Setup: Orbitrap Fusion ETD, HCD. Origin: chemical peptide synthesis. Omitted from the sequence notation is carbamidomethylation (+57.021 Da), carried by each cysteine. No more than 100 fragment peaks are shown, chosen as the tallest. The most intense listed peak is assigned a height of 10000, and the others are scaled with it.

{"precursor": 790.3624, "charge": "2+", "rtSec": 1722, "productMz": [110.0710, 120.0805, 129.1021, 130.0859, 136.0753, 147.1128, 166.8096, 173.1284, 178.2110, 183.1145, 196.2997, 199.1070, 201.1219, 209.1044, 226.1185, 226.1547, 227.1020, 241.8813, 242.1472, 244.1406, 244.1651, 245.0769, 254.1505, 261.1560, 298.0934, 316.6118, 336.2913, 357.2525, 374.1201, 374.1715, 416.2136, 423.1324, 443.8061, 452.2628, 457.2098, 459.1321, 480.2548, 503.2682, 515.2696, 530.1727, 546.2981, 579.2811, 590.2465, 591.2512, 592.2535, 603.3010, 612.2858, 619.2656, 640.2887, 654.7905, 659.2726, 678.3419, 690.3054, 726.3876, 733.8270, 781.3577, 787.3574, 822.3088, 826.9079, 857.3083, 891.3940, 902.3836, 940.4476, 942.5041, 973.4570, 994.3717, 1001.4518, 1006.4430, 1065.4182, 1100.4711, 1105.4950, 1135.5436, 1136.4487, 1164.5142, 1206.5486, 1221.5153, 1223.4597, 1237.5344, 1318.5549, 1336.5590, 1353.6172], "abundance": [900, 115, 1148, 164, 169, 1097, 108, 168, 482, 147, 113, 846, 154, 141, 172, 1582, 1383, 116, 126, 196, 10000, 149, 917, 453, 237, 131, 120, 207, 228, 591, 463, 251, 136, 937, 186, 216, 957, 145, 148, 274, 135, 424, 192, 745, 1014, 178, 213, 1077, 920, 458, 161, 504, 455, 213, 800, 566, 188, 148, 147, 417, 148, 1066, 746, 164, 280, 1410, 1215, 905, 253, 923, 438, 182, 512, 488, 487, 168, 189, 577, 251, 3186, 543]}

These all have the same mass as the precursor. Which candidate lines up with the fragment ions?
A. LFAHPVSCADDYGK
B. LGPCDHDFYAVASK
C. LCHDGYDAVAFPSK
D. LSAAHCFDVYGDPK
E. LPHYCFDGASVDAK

LSAAHCFDVYGDPK (D). Matching the b and y ions to the spectrum gives 3 for A, 2 for B, 2 for C, 21 for D and 2 for E.

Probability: 0.99
Peak annotations: imm(H) at 110.07, imm(F) at 120.08, y1-H2O at 129.10, y1-NH3 at 130.09, imm(Y) at 136.08, y1 at 147.11, a2 at 173.13, b2-H2O at 183.11, b2 at 201.12, int(AH) at 209.10, y2-H2O at 226.15, y2 at 244.17, b3-H2O at 254.15, int(HC) at 298.09, y4 at 416.21, int(CFD) at 423.13, a5 at 452.26, b5 at 480.25, y5 at 579.28, a6 at 612.29, y10^2 at 619.27, b6 at 640.29, y11^2 at 654.79, y6 at 678.34, y12^2 at 690.31, y13^2 at 733.83, parent-H2O^2 at 781.36, b7 at 787.36, b8 at 902.38, y8 at 940.45, a9 at 973.46, b9 at 1001.45, y9 at 1100.47, b10 at 1164.51, b11 at 1221.52, y10 at 1237.53, b12-H2O at 1318.55, b12 at 1336.56